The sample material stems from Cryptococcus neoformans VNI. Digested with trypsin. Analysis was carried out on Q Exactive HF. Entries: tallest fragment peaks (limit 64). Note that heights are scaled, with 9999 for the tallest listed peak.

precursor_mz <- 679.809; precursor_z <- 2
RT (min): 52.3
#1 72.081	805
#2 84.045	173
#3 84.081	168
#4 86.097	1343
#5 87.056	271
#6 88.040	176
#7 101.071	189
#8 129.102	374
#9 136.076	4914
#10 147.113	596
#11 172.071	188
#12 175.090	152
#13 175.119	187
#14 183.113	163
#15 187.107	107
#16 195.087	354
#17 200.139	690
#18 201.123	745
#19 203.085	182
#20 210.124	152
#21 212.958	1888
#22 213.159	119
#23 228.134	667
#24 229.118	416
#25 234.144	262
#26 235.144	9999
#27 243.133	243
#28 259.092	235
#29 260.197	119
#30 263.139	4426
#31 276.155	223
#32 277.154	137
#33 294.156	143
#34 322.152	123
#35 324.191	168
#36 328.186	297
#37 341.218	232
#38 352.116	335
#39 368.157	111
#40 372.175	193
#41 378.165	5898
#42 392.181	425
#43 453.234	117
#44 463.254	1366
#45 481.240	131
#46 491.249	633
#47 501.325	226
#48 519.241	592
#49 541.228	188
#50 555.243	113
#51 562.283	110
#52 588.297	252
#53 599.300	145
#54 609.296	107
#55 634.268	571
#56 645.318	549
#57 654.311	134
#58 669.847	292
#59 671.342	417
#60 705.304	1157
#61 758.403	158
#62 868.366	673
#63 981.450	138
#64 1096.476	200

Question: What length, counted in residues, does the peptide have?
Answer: A total of 11 residues.

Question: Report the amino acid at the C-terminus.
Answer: Lysine, K.

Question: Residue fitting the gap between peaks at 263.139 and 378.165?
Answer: For a gap of 115.026, the match is aspartate (D), with residue mass 115.027.

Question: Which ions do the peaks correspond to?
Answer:
y1 +K	147.11
y2 +E	276.16
y4 +NE	519.24
y5 +D	634.27
y6 +A	705.30
y7 +Y	868.37
y8 +I	981.45
y9 +D	1096.48
b2 +YV	263.14
b3 +D	378.17
b4 +I	491.25
b5 +Y	654.31
y1-H2O	129.10
a2	235.14
a4	463.25
int(DI-CO)	201.12
int(DI)	229.12
int(EE)	259.09
int(IY)	277.15
int(VDI)	328.19
int(DIY)	392.18
Imm-V	72.08
Imm-E-H2O	84.05
Imm-K-NH3	84.08
Imm-L/I	86.10
Imm-N	87.06
Imm-D	88.04
Imm-Y	136.08

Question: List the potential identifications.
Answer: YVDIYADNEEK [0.99]
Likely also present: QVIEELGPEQSK (2+, m/z 678.85): b2 228.13, y2 234.14, b3 341.22, y5 588.30, b5 599.30, y6 645.32, y7 758.40